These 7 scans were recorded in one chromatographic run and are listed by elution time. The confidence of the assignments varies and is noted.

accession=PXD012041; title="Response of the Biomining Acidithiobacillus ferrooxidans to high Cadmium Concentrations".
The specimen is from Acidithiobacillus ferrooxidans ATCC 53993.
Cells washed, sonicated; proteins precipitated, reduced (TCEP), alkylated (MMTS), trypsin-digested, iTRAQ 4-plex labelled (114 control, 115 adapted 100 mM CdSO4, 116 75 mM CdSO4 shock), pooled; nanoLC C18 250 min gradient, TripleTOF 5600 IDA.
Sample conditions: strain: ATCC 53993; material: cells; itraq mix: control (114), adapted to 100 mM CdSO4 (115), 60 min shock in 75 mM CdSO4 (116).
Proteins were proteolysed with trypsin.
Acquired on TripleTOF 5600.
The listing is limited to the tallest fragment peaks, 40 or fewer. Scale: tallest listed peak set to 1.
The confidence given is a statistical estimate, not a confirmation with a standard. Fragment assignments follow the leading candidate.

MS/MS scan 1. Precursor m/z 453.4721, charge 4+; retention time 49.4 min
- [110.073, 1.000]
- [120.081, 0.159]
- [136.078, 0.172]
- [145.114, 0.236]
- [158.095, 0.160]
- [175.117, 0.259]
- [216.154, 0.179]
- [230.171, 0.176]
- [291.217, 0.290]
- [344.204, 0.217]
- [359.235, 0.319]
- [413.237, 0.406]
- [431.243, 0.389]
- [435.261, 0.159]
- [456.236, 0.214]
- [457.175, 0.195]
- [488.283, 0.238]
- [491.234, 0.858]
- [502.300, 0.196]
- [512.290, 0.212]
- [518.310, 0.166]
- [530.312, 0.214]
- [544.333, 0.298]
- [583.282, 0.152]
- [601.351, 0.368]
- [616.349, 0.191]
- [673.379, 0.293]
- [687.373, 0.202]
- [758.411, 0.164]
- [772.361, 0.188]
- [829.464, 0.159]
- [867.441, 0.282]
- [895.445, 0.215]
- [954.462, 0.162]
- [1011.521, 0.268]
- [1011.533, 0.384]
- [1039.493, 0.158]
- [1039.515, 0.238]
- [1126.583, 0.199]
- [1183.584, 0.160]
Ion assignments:
110.073 → immonium H
491.234 → y4
1011.533 → a7
544.333 → b3-NH3
673.379 → b4-NH3
175.117 → y1
1039.515 → b7
1126.583 → b8
772.361 → y7
136.078 → immonium Y
158.095 → y1-NH3
1183.584 → b9
120.081 → immonium F
583.282 → b9-H2O²⁺
Interpretation: [+144.1021]-LFREYGESGHGQMR
Reliability: 0.90
Formula: C75[13C]3H119N24[15N]O23S
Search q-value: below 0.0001
Order not fixed by the main ion series: L1-E7, G11-M13

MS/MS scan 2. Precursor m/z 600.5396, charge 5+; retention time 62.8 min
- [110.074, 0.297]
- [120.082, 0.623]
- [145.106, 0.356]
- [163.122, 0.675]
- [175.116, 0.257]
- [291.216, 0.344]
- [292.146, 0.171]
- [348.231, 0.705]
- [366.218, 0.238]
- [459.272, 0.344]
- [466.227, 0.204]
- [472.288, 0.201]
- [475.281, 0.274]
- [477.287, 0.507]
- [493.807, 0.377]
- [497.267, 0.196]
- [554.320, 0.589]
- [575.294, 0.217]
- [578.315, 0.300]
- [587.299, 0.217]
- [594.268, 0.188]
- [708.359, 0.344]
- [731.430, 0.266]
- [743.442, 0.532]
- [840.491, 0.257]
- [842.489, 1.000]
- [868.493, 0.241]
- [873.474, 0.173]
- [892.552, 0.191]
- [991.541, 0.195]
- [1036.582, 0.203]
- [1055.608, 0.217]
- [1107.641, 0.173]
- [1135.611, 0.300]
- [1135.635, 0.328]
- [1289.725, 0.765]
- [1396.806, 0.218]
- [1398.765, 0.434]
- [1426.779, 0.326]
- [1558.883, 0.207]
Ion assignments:
1289.725 → b10-H2O
348.231 → y2
120.082 → immonium F
477.287 → y3
291.216 → y1
459.272 → y3-H2O
1135.635 → b8-H2O
1426.779 → b11-H2O
110.074 → immonium H
475.281 → b6-H2O²⁺
731.430 → b4
840.491 → a5
868.493 → b5
366.218 → b4²⁺
1036.582 → b7-H2O
Interpretation: [+144.1021]-GK[+144.1021]EQHVSVPGHTIEK[+144.1021]DTFVEGK[+144.1021]
Reliability: 0.60

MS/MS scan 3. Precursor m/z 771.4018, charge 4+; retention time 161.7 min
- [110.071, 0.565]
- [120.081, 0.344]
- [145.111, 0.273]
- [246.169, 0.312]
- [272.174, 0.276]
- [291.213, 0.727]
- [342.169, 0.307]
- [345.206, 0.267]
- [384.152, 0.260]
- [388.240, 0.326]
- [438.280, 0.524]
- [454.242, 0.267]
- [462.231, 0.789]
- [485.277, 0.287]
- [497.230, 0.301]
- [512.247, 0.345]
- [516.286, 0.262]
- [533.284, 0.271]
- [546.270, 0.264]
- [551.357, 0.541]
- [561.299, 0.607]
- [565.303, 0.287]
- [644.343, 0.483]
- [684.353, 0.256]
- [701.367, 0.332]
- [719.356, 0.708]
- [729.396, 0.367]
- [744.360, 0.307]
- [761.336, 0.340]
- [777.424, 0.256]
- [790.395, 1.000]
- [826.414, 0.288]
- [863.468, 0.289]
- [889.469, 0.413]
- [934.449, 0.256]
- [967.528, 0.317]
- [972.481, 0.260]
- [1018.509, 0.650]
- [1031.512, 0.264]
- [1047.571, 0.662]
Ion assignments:
790.395 → b7
462.231 → b3
291.213 → y1
719.356 → b6
1047.571 → y8
1018.509 → b9
561.299 → b4
551.357 → y3
438.280 → y2
644.343 → b5-H2O
889.469 → b8
120.081 → immonium F
701.367 → b6-H2O
497.230 → PGDNI internal
826.414 → y13-NH3²⁺
Interpretation: [+144.1021]-TTDVTGAVELPEGVEM[+15.9949]VM[+15.9949]PGDNILFK[+144.1021]
Reliability: 0.90
Formula: C129[13C]6H220N30[15N]2O45S2
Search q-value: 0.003
Order not fixed by the main ion series: T1-D3, T5-G6, L10-M18, P19-I23

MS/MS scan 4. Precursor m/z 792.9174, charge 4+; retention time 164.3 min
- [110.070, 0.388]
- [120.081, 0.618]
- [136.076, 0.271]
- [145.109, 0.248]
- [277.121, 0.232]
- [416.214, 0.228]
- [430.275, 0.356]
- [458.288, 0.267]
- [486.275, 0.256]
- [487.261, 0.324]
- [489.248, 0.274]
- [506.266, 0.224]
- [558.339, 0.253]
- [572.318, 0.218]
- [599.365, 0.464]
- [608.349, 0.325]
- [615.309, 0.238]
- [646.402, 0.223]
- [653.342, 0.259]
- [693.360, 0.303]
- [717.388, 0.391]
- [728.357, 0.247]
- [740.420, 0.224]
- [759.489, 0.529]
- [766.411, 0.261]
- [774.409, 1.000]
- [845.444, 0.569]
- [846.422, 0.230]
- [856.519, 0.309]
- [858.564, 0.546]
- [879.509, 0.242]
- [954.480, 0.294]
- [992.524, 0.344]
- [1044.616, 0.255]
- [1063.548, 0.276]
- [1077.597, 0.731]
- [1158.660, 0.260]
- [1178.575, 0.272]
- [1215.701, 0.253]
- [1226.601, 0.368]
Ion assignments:
774.409 → y8
120.081 → immonium F
845.444 → y9
858.564 → b6
759.489 → b5
717.388 → y7
430.275 → y4
992.524 → y10
608.349 → b9²⁺
1063.548 → y11
1178.575 → y12
1215.701 → b9
145.109 → tag ion
646.402 → b4
Interpretation: [+144.1021]-K[+144.1021]AGTIVWNGPVGVFEFDAFAGGTEAIAR
Reliability: 0.90
Formula: C141[13C]6H222N36[15N]2O40
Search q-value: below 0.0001
Order not fixed by the main ion series: K1-T4, W7-G9, P10-F16, G22-E24, A25-R28

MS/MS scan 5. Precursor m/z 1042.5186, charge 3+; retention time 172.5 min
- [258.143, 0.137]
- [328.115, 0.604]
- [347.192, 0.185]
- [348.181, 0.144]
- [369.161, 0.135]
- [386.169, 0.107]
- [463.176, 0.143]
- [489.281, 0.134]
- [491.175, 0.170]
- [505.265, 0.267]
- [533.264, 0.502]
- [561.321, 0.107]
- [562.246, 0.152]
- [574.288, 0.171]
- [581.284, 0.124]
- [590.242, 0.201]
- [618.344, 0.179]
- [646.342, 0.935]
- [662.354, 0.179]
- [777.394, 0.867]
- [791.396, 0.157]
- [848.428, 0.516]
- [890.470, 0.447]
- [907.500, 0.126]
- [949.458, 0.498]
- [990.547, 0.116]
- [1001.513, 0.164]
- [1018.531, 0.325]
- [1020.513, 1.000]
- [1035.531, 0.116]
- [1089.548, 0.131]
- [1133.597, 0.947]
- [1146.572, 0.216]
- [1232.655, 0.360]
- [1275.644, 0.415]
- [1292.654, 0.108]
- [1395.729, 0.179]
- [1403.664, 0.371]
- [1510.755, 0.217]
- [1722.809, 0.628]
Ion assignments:
1020.513 → y9
1133.597 → y10
646.342 → b4
777.394 → b5
1722.809 → y15
328.115 → PDD internal
848.428 → y7
533.264 → b3
949.458 → y8
890.470 → b6
1275.644 → b9
1232.655 → y11
1018.531 → b7
505.265 → a3
1510.755 → y13
1146.572 → b8
590.242 → PDDYV internal
347.192 → b2
662.354 → y5
1395.729 → y12
491.175 → PDDY internal
1001.513 → b7-NH3
791.396 → y6
561.321 → y4
386.169 → QQE internal
Interpretation: [+144.1021]-AMWLMLQQEQPDDYVIATGETWTVR
Reliability: 0.99
Formula: C137[13C]3H213N34[15N]O42S2
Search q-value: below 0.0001
Order not fixed by the main ion series: A1-M2, P11-D12, W22-R25

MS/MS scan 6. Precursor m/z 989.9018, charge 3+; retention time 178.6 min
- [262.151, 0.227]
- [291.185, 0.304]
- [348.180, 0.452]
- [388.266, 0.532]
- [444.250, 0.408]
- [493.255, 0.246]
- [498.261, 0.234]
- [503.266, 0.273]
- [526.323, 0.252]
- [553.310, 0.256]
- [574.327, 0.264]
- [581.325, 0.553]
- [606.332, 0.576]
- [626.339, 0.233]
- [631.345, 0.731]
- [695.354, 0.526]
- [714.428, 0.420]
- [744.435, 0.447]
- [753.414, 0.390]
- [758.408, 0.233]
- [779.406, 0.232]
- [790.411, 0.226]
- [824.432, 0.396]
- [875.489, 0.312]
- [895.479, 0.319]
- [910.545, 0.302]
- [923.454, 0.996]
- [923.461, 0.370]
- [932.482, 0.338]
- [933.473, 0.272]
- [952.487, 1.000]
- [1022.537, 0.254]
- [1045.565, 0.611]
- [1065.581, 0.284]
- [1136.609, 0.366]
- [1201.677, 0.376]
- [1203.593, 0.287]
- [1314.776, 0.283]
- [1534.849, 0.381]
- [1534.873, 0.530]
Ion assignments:
952.487 → b8
606.332 → b4
388.266 → y2
714.428 → y6
824.432 → b6
753.414 → b5
1534.849 → y14
1136.609 → b10
895.479 → b7
910.545 → y8
1065.581 → b9
493.255 → b3
Interpretation: [+144.1021]-YANIFAAGIAIAIPPVETTPVPTGAPK[+144.1021]
Reliability: 0.90
Formula: C134[13C]6H223N31[15N]2O37
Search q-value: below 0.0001
Order not fixed by the main ion series: Y1-N3, I11-I13, P14-T19, P20-V21, P22-A25, P26-K27

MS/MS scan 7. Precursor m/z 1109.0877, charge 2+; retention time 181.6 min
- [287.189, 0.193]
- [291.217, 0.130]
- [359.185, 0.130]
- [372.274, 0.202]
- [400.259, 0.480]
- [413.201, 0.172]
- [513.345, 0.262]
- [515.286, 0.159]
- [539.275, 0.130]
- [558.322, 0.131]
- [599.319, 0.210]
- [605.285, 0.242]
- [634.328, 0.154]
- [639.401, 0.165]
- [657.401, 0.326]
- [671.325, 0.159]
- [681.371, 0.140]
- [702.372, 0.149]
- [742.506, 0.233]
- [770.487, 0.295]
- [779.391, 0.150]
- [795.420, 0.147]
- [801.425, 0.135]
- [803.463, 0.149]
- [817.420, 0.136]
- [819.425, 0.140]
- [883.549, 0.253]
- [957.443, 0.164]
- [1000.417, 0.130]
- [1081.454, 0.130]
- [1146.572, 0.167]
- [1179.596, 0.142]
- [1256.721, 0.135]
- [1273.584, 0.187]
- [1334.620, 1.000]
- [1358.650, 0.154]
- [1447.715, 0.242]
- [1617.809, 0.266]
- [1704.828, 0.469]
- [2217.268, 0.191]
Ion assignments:
1334.620 → y12
1704.828 → y16
657.401 → b6
770.487 → b7
1617.809 → y15
513.345 → b4
1447.715 → y13
605.285 → y5
372.274 → a3
287.189 → b2
639.401 → b6-H2O
Interpretation: [+144.1021]-AALLSGLIPVVC[+45.9877]VGETEAER
Reliability: 0.90
Formula: C93[13C]3H165N24[15N]O30S2
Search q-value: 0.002
Order not fixed by the main ion series: A1-A2, P9-E15, T16-R20